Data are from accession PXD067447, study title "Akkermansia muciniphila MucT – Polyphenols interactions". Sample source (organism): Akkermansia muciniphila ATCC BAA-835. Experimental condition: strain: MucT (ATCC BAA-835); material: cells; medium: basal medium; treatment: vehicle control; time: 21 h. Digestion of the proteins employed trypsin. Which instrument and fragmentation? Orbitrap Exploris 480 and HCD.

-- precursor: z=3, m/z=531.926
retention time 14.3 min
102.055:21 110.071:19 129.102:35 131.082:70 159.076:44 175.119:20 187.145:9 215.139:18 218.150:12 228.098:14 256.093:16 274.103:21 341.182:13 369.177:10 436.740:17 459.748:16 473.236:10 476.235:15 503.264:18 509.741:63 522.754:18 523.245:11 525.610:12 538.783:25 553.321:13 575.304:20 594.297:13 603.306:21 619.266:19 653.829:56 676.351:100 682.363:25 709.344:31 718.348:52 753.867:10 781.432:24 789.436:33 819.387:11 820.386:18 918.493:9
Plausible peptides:
1. SAETEASHVEHQIR (prob. 0.85)
2. SAETEASHVEHQLR (prob. 0.10)
Mass alone cannot separate the I and L versions.
Modifications: none
Explained intensity: 50%
Backbone bonds with an ion: 11 of 13
Protein's organism: Akkermansia muciniphila
Measured neutral mass: 1592.756 Da
Order taken from the database: H11-I13
Annotation (best match): 102.055: E immonium, 110.071: H immonium, 131.082: a2+, 159.076: b2+, 175.119: y1+, 459.748: y7++, 503.264: y8++, 538.783: y9++, 553.321: y4+, 594.297: y10-H2O++, 603.306: y10++, 653.829: y11++, 682.363: y5+, 709.344: y12-H2O++, 718.348: y12++, 753.867: y13++, 781.432: y6+, 918.493: y7+
Looks chimeric with: DGTITVEEAK (2+, m/z 531.77): 218.150: y2+, 274.103: b3+, 476.235: y4+, 575.304: y5+, 676.351: y6+, 789.436: y7+